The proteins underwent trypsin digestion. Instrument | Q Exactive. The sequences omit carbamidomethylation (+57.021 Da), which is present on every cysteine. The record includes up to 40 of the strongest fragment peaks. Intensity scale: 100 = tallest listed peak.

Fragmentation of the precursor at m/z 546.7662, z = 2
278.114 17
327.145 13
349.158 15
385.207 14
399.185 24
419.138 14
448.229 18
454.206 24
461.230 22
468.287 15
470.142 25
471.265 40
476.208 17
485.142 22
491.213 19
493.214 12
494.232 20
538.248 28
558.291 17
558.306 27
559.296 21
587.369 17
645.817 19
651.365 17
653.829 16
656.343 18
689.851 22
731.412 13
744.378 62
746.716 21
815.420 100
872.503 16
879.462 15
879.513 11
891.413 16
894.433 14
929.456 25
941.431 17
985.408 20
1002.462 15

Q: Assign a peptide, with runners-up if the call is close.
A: YNAWSPAQR (confidence 99%)

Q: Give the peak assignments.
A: {"b2": 278.11, "y4": 471.27, "precursor-NH3++": 538.25, "y5": 558.31, "y6": 744.38, "y7": 815.42, "y8": 929.46}

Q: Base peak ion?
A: Ion y7 is the peak at m/z 815.420: the last 7 residues (AWSPAQR), charge 1+.

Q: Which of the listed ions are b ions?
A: b2.

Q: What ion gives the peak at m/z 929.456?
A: Assignment for m/z 929.456: y8, i.e. the last 8 residues (NAWSPAQR), charge 1+.